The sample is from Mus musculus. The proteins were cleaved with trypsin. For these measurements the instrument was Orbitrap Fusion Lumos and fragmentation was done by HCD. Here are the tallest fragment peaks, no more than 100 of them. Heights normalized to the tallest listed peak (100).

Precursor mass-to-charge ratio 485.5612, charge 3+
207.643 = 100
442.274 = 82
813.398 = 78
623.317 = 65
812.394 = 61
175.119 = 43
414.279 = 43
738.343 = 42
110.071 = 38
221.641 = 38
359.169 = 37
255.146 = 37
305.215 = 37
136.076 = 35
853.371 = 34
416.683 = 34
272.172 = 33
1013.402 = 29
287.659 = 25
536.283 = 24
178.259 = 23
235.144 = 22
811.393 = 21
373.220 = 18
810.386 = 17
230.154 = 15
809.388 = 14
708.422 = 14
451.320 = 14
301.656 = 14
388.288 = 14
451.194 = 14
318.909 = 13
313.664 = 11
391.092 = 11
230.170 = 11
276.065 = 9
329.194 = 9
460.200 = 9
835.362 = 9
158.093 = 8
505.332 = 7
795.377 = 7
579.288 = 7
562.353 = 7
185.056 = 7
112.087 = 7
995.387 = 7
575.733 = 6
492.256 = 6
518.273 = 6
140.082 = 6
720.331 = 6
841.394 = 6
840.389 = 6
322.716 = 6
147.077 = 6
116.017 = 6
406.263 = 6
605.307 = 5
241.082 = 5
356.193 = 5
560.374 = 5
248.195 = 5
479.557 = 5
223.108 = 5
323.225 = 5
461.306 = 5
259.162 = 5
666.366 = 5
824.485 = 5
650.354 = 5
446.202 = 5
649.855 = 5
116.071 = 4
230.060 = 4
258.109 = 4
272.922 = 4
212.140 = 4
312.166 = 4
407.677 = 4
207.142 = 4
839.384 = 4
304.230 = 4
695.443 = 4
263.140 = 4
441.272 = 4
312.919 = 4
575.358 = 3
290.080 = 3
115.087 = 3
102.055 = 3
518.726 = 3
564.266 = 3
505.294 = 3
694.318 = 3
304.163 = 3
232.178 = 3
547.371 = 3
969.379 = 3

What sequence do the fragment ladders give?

Precursor m/z = 485.5612, charge = 3+, neutral mass = 1453.662 Da.

y ions, from the C-terminus, starting at water plus a proton (19.018):
y1 175.119: +156.101 = R
y2 272.172: +97.053 = P
y3 373.220: +101.048 = T
y4 536.283: +163.063 = Y
y5 623.317: +87.034 = S
y6 738.343: +115.026 = D
y7 853.371: +115.028 = D
y8 1013.402: +160.031 = C(+57.02)
Difference between MH+ and the last y ion: 441.27 = H with the terminal +304.21

Peptide: (tmtpro)-HC(cam)DDSYTPR | calculated mass: 1453.658 Da.

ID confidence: 99%
Fragment assignments: 175.12 [y1] | 272.17 [y2] | 373.22 [y3] | 536.28 [y4] | 623.32 [y5] | 738.34 [y6] | 853.37 [y7] | 1013.40 [y8] | 442.27 [b1] | 221.64 [b1++] | 301.66 [b2++] | 359.17 [b3++] | 416.68 [b4++] | 460.20 [b5++] | 158.09 [y1-NH3] | 255.15 [y2-NH3] | 356.19 [y3-NH3] | 518.27 [y4-H2O] | 605.31 [y5-H2O] | 720.33 [y6-H2O] | 835.36 [y7-H2O] | 995.39 [y8-H2O] | 407.68 [b4-H2O++] | 451.19 [b5-H2O++] | 414.28 [a1] | 479.56 [prec-H2O+++] | 276.07 [internal C(cam)D] | 391.09 [internal C(cam)DD] | 110.07 [imm H] | 112.09 [imm R-NH3] | 136.08 [imm Y] | 305.22 [intact tag]